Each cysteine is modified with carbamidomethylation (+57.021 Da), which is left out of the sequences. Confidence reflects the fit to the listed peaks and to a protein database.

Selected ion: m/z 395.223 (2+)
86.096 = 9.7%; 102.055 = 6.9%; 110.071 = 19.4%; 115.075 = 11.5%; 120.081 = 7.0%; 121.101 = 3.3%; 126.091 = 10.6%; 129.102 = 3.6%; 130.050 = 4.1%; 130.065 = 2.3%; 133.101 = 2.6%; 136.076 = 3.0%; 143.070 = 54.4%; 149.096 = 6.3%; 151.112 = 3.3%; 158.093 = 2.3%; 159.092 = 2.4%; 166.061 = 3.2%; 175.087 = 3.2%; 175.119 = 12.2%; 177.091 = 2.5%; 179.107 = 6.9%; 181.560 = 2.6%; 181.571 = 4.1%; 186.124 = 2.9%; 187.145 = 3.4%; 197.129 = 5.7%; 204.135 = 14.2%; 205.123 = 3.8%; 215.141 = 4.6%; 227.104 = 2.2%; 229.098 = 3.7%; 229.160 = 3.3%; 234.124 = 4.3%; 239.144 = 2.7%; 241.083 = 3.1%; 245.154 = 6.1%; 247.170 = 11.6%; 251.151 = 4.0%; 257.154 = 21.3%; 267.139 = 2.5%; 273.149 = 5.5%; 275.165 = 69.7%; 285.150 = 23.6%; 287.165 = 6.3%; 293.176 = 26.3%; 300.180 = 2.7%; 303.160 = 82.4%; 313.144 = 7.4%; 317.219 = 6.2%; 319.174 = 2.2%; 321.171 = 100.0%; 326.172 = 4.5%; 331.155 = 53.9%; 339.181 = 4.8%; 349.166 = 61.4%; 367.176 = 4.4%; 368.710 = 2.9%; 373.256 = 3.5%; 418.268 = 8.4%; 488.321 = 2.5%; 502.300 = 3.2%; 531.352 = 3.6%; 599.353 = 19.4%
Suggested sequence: (ac)-SEITLGK
Chance of being right: 0.90
Molecular formula: C34H60N8O13
Theoretical neutral mass: 788.4280 Da
Backbone bonds with an ion: 5 of 6
Stretches of unproven order: G6-K7
Peak identities: y2 = 204.135, y3 = 317.219, y4 = 418.268, y5 = 531.352, b1 = 130.050, y1-H2O = 129.102, y2-H2O = 186.124, b2-H2O = 241.083, a1 = 102.055, immonium L/I = 86.096

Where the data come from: Sample source (organism): Saccharomyces cerevisiae. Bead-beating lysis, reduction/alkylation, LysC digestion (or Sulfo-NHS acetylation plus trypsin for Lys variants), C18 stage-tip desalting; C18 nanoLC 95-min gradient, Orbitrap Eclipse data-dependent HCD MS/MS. Sample conditions: material: cells; medium: medium lacking leucine and uracil. The proteins had been digested by trypsin. MS2 spectra: HCD, acquired on Orbitrap Eclipse.